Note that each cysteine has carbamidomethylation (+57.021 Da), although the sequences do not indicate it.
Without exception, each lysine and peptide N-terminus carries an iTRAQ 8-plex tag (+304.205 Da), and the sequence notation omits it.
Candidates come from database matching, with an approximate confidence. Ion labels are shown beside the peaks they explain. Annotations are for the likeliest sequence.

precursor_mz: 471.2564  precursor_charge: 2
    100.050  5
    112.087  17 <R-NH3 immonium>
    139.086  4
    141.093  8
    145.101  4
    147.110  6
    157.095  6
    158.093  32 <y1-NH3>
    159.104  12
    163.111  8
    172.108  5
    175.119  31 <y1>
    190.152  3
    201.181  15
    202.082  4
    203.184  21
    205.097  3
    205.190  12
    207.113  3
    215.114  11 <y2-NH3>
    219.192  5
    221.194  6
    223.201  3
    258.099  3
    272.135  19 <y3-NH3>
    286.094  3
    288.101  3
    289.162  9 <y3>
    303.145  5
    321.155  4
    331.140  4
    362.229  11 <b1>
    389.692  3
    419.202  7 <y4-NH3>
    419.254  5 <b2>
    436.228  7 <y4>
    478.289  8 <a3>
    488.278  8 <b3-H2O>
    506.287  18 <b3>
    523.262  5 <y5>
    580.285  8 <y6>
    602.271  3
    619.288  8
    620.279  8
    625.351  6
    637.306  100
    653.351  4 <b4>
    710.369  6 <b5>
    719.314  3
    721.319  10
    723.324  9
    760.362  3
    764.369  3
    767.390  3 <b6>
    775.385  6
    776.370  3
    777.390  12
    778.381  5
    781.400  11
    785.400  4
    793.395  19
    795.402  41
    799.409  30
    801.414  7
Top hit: GGSFGGR
How sure: 0.98
Could also be: nothing close
Modifications: only the fixed ones
Formula: C33[13C]7H64N13[15N]O12
Theoretical neutral mass: 940.5033 Da
Explained intensity: 32%
Residues the ladder does not order: none

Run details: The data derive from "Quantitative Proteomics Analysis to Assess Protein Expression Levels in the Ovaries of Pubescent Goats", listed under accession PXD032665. Species: Capra hircus. Sample details: strain: Anhui white goat; material: ovary; itraq mix: prepubertal and pubertal ovaries. The sample was digested using trypsin. Instrument for these spectra: Q Exactive HF.